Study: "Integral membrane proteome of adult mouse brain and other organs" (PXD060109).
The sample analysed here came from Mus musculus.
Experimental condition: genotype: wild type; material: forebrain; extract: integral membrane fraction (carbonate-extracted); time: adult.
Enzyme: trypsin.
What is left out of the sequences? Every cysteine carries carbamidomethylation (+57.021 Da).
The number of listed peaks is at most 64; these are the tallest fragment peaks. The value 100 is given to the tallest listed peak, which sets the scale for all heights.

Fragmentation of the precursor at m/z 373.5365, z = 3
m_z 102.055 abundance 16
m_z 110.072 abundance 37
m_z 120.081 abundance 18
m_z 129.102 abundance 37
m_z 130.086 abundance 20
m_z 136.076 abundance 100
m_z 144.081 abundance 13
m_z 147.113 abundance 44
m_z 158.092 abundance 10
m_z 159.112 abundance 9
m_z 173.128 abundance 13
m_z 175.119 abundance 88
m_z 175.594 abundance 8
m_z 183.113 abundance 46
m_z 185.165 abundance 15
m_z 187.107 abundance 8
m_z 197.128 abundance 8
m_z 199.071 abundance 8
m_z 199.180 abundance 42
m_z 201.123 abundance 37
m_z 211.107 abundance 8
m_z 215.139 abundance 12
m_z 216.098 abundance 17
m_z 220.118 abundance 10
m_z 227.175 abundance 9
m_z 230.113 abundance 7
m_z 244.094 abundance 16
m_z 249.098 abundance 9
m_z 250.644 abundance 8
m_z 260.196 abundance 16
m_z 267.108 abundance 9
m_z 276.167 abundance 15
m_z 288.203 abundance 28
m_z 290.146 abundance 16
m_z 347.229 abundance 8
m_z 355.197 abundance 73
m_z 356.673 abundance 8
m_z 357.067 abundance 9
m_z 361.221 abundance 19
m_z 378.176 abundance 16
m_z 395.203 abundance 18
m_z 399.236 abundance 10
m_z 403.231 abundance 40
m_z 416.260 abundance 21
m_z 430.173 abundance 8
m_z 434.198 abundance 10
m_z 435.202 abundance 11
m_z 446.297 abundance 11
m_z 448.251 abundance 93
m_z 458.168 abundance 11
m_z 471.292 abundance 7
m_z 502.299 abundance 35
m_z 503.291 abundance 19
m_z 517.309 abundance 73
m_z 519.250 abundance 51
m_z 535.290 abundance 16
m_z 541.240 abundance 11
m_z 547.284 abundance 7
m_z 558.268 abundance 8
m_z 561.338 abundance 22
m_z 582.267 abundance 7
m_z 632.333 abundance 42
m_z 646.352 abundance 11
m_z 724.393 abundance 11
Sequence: KEHYLSSVR, probability 99%
PTMs: none
Molecular formula: C49H79N15O15
Precursor error: -0.3 ppm
Protein match: Plexin-A1 (Plxna1, P70206)
Measured neutral mass: 1117.588 Da
Residues the ladder does not order: K1-H3, S7-V8
Peak annotations: Imm-Y at 136.076; y4 at 448.251; y1 at 175.119; Imm-H at 110.072; y5 at 561.338; y3 at 361.221; b3 at 395.203; b3-NH3 at 378.176; Imm-E at 102.055; b4-NH3 at 541.240; y6 at 724.393; y1-NH3 at 158.092; b4 at 558.268; int. EHY at 430.173